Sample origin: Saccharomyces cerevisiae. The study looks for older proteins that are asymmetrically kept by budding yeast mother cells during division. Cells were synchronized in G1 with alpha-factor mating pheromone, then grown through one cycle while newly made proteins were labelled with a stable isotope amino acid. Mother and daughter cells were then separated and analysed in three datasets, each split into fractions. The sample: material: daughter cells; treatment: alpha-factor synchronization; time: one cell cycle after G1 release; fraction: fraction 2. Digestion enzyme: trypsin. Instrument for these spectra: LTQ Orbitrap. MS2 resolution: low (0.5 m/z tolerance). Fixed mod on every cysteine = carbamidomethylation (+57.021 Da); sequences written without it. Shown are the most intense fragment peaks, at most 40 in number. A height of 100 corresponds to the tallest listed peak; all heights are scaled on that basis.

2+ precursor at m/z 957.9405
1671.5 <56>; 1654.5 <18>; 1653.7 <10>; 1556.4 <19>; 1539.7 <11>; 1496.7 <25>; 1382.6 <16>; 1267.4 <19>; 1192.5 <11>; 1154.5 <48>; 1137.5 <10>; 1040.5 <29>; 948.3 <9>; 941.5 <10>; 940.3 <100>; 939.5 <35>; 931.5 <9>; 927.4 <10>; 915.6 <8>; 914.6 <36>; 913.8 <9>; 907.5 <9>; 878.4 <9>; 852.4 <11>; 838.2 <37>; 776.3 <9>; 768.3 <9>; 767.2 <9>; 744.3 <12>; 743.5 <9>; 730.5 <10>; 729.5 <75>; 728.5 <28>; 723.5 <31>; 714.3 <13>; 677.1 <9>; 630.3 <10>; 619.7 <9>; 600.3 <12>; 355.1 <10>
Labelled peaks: {"723.5": "y_6+", "852.4": "y_7+ +E", "1040.5": "y_9+ +ST", "1154.5": "y_10+ +N", "1267.4": "y_11+ +I", "1382.6": "y_12+ +D", "1496.7": "y_13+ +N", "1192.5": "b_11+", "1137.5": "y_10-NH3+", "630.3": "b_6-H2O+", "743.5": "b_7-H2O+", "744.3": "b_7-NH3+", "1539.7": "b_14-NH3+", "1653.7": "b_15-H2O+"}
Best hit: AAYLNDINSTESNYDPK
Assignment confidence: very strong, 98%
Modifications: none; Formula: C82H123N21O32; Error: +1.1 ppm; Explained intensity: 31%; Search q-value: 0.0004; Neutral mass: 1913.866 Da; Order taken from the database: A1-L4, S9-T10, S12-K17